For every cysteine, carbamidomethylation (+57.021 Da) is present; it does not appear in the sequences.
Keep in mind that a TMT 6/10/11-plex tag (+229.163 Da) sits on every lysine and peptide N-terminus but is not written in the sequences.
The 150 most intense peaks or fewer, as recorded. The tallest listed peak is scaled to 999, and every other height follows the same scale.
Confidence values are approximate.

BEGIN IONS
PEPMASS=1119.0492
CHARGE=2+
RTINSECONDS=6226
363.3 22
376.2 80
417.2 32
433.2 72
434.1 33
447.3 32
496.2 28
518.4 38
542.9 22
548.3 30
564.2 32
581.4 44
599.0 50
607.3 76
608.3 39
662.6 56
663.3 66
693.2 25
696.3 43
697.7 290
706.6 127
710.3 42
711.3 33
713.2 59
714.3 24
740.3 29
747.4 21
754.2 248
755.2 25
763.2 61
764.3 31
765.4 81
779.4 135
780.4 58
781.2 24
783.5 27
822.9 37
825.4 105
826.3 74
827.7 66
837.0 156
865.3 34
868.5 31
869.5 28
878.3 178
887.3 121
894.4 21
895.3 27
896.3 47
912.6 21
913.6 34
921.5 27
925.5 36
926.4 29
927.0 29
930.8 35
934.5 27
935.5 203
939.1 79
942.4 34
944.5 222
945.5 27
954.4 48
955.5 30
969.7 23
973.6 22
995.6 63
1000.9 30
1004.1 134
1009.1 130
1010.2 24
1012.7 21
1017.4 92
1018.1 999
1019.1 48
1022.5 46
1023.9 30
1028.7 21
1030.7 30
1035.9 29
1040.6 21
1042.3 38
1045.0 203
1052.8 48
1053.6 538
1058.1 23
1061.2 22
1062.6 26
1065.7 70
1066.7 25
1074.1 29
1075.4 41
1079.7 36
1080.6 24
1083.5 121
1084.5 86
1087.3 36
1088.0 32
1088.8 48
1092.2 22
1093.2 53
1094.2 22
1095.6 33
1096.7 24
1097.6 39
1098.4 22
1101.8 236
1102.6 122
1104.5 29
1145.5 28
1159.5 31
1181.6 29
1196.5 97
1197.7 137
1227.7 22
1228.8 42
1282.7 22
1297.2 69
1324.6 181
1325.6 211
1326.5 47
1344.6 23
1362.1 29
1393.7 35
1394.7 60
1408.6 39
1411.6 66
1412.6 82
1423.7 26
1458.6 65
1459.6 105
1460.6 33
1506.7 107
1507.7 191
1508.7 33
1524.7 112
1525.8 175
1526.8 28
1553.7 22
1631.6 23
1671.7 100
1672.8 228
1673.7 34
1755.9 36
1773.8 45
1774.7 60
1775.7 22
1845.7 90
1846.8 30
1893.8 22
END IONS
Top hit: HELTDEELQSLFTNFAN, 0.99
Mods: only the fixed ones; Explained intensity: 18%; Backbone bonds with an ion: 11 of 16; From protein: Afamin (AFM, P43652); Location: 559-575; Species: Homo sapiens; Measured neutral mass: 2236.084 Da; Termini: one end was not made by the enzyme
Peak labels:
m/z 1507.7: b11-NH3
m/z 1324.6: b9
m/z 706.6: b10^2+
m/z 1083.5: b7
m/z 1524.7: b11
m/z 1506.7: b11-H2O
m/z 825.4: b5
m/z 1671.7: b12
m/z 1196.5: b8
m/z 1017.4: b15^2+
m/z 1084.5: b7 isotope
m/z 1412.6: y12
m/z 1411.6: b10
m/z 713.2: y6
m/z 954.4: b6
m/z 896.3: y8-NH3
m/z 581.4: a3
m/z 710.3: b4
m/z 1755.9: b13-NH3
m/z 1393.7: b10-H2O
m/z 1508.7: b11-NH3 isotope
m/z 955.5: b6 isotope
m/z 496.2: b2
m/z 895.3: y8-H2O
m/z 714.3: y6 isotope

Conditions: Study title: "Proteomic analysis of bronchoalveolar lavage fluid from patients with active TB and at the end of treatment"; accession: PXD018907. This sample is of Homo sapiens origin. Digested with trypsin. Fragment spectra were generated by CID and measured on Orbitrap Fusion Lumos. The fragment scans are low resolution (about ±0.5 m/z).